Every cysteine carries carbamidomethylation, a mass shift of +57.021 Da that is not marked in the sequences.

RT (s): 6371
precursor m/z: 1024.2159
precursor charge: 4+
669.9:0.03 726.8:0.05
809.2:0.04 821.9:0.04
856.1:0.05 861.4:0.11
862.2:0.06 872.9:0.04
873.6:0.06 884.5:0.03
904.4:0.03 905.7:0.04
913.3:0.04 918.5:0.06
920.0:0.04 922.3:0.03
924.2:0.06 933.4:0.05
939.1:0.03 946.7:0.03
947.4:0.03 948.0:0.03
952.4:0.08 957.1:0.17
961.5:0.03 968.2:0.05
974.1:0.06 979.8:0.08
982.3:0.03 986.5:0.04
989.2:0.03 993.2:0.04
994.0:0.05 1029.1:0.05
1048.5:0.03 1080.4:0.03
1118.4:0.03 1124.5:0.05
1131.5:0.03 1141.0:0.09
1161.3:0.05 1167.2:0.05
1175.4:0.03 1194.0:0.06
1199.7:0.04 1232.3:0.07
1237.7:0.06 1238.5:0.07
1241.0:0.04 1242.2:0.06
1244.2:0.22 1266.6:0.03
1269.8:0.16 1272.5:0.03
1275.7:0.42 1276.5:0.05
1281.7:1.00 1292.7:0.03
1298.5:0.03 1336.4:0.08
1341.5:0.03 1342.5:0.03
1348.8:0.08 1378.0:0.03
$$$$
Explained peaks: 1341.5 (y13), 1141.0 (b21^2), 861.4 (b24^3 +SNT), 1348.8 (b25^2 +N), 1342.5 (y13 isotope)
Plausible peptides: {"AYAHQLLTSRGLTGFQFDSADSNTNGPSFGNDGADDLYA": "strong, 90%"}
Mods: none; Elemental formula: C177H257N49O64; Calculated monoisotopic mass: 4092.8362 Da; Precursor error: -0.4 ppm; Bonds covered: 4 of 38; From protein: Cell division cycle protein 48 (cdc48, Q9P3A7); Location: 777-815; Protein's organism: Schizosaccharomyces pombe; Order taken from the database: A1-D21, S22-T24, P27-A39

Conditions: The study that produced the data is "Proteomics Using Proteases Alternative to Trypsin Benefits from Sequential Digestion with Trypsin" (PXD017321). The sample comes from Schizosaccharomyces pombe OY26. Recorded for this sample: strain: oy26; material: whole cell lysate; extract: in-gel digest with GluC. The protease used was Glu-C. Instrument: LTQ Orbitrap Elite (fragmentation by CID). MS2 resolution: low (0.5 m/z tolerance).